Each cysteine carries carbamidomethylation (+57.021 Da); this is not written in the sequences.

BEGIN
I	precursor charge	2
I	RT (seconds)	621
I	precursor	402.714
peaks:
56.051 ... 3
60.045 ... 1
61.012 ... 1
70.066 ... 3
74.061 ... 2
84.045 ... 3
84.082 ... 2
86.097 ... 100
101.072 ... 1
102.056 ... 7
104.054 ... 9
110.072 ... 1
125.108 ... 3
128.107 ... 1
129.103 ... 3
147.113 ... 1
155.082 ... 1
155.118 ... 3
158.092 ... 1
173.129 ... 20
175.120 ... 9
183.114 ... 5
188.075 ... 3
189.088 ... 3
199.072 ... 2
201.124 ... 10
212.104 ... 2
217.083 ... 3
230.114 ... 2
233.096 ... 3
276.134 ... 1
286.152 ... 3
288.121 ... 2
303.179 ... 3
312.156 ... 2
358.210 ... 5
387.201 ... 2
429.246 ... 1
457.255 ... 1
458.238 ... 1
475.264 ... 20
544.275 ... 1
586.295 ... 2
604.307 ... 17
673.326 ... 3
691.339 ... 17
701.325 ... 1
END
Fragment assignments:
175.120 → y_1 +R
303.179 → y_2 +Q
475.264 → y_4 +AT
604.307 → y_5 +E
691.339 → y_6 +S
201.124 → b_2 +LS
158.092 → y_1-NH3
286.152 → y_2-NH3
387.201 → y_3-NH3
457.255 → y_4-H2O
458.238 → y_4-NH3
586.295 → y_5-H2O
673.326 → y_6-H2O
183.114 → b_2-H2O
312.156 → b_3-H2O
173.129 → a_2
189.088 → internal SE-CO
199.072 → internal SE-H2O
212.104 → internal TQ-H2O
217.083 → internal SE
230.114 → internal TQ
288.121 → internal SEA
60.045 → imm(S)
74.061 → imm(T)
84.045 → imm(E-H2O)
86.097 → imm(L/I)
101.072 → imm(Q)
102.056 → imm(E)
Interpretation: LSEATQR
Assignment confidence: near certain, 99%
PTMs: none; Molecular formula: C32H57N11O13; Calculated mass: 803.4137 Da; Matched intensity: 84%; Cleavages seen: 5 of 6; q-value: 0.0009; Measured neutral mass: 803.413 Da; Order not shown by the fragments: A4-T5

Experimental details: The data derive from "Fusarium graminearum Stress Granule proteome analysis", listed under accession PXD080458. The sample derives from Fusarium graminearum. Sample details: extract: stress granule-enriched fraction. Enzyme used for proteolysis: trypsin. The mass spectrometer used for acquisition was Q Exactive.